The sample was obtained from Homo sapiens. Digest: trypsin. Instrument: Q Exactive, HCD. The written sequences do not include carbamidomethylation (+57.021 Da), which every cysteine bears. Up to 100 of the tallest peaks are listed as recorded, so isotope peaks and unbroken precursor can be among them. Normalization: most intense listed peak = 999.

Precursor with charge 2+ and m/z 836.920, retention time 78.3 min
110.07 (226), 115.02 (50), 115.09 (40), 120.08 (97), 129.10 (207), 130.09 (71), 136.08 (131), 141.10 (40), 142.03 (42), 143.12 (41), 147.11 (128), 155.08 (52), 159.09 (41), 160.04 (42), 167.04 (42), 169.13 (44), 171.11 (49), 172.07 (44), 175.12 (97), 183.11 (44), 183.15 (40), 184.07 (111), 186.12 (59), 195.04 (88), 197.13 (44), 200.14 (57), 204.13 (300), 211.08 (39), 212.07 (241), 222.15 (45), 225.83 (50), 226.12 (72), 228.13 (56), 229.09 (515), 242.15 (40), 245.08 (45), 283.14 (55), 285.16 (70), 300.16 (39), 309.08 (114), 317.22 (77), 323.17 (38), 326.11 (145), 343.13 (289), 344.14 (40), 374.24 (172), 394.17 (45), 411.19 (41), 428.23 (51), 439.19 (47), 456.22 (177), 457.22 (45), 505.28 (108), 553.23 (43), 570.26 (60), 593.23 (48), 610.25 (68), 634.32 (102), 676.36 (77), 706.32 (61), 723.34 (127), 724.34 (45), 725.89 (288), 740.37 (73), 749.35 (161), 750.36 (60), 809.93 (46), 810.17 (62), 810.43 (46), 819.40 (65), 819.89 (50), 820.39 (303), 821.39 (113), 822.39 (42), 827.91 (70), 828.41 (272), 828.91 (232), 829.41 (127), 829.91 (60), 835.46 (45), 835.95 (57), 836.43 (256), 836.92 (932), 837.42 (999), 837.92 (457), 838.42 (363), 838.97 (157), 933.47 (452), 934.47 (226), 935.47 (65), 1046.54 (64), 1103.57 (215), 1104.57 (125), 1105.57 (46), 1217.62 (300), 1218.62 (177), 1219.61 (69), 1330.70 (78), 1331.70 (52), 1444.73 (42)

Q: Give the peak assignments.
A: parent++ M+1 837.42; parent++ 836.92; b2+ 229.09; parent++ M+2 837.92; y9+ 933.47; parent++ M+3 838.42; y8+ 820.39; y12+ 1217.62; y2+ 204.13; b3+ 343.13; parent-NH3++ 828.41; b2-NH3+ 212.07; parent-NH3++ M+1 828.91; y9+ M+1 934.47; y11+ 1103.57; y1-H2O+ 129.10; b4+ 456.22; y12+ M+1 1218.62; y4+ 374.24; y7+ 749.35; b3-NH3+ 326.11; y1+ 147.11; b7-NH3+ 723.34; parent-NH3++ M+2 829.41; y11+ M+1 1104.57; y8+ M+1 821.39; y5+ 505.28; y6+ 634.32; y13+ 1330.70; y3+ 317.22; b7+ 740.37; y1-NH3+ 130.09; parent-H2O++ 827.91; int. LNG 285.16; y12+ M+2 1219.61; b6-NH3+ 610.25; y9+ M+2 935.47; y10+ 1046.54; b5+ 570.26; parent-NH3++ M+3 829.91; y7+ M+1 750.36; y2-H2O+ 186.12; int. NL-CO 200.14; int. NL 228.13; y13+ M+1 1331.70; a4+ 428.23; int. GI 171.11; b4-NH3+ 439.19; y11+ M+2 1105.57; b7-NH3+ M+1 724.34; int. DE 245.08; b4+ M+1 457.22; int. NG 172.07; b5-NH3+ 553.23; y14+ 1444.73; y8+ M+2 822.39; int. GI-CO 143.12; b3+ M+1 344.14; int. LAD 300.16; b2-H2O+ 211.08

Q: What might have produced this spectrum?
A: NNNLNGILADEMGLGK
Probability: 90%

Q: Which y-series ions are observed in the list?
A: y1, y2, y3, y4, y5, y6, y7, y8, y9, y10, y11, y12, y13 and y14.